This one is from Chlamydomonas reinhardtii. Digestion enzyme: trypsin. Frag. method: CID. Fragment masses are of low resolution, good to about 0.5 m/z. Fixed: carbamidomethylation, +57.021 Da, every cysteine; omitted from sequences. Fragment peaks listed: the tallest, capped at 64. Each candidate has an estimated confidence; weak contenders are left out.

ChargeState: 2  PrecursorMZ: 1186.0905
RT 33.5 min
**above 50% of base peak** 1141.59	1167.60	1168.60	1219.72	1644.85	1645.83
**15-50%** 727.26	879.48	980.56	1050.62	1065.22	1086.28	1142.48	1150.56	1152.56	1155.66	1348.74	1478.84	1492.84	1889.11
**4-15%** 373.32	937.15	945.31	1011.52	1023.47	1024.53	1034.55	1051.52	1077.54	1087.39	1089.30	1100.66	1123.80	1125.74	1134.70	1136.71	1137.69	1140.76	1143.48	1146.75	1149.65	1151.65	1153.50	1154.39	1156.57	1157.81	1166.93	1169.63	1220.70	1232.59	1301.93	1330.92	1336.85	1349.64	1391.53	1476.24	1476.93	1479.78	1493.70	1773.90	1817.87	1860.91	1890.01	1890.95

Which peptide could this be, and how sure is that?
AEAPAASEPAQEPAATPEVAPAAPK, firm

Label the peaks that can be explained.
y(9) 879.48, y(10) 980.56, y(13) 1219.72, y(14) 1348.74, y(15) 1476.93, y(17) 1644.85, y(18) 1773.90, y(19) 1860.91, y(22)++ 1050.62, y(23)++ 1086.28, y(24)++ 1150.56, b(8) 727.26, b(11) 1023.47, b(12) 1152.56, b(15) 1391.53, b(16) 1492.84, b(19) 1817.87, y(11)-NH3 1034.55, y(14)-H2O 1330.92, y(24)-H2O++ 1141.59, b(13)-NH3 1232.59, b(11) isotope 1024.53, b(12) isotope 1153.50, y(13) isotope 1220.70, y(14) isotope 1349.64, b(16) isotope 1493.70, y(17) isotope 1645.83

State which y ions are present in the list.
y9, y10, y13, y14, y15, y17, y18, y19, y22, y23 and y24.